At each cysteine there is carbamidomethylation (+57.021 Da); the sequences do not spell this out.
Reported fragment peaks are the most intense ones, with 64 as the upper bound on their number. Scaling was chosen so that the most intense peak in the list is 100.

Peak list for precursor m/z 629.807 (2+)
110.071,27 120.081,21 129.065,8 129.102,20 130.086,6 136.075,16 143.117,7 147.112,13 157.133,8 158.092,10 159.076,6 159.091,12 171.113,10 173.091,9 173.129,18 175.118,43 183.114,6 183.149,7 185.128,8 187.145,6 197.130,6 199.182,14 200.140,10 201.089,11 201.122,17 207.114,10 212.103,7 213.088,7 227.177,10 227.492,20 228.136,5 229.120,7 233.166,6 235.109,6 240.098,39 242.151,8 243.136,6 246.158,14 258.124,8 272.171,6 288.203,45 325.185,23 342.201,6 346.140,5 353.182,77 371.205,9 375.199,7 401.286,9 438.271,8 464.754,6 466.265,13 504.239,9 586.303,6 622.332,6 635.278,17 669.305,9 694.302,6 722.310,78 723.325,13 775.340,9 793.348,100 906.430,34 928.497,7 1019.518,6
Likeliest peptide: (-17.03)-QQLLASMEEAR
Match probability: 99%
Molecular formula: C52H87N15O19S
Monoisotopic mass: 1257.6023 Da
From protein: Plectin (PLEC, A0A3Q1MRS3)
Precursor neutral mass: 1257.599 Da
Interpreted peaks:
mz,ion
793.35,y7+
722.31,y6+
353.18,b3+
175.12,y1+
240.10,b2+
906.43,y8+
325.19,a3+
635.28,y5+
246.16,y2+
199.18,int LL-CO
466.27,b4+
201.09,int EA
158.09,y1-NH3+
227.18,int LL
173.09,int EA-CO
775.34,y7-H2O+
504.24,y4+
438.27,a4+
185.13,int LA
157.13,int LA-CO
242.15,int QL
375.20,y3+
212.10,a2+
159.08,int AS
1019.52,y9+

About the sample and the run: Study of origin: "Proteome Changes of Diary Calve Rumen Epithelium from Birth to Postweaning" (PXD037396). Organism: Bos taurus. Recorded for this sample: strain: Holstein; material: rumen epithelium. Peptides were generated by digestion with trypsin. Recorded with HCD fragmentation (instrument: Q Exactive HF).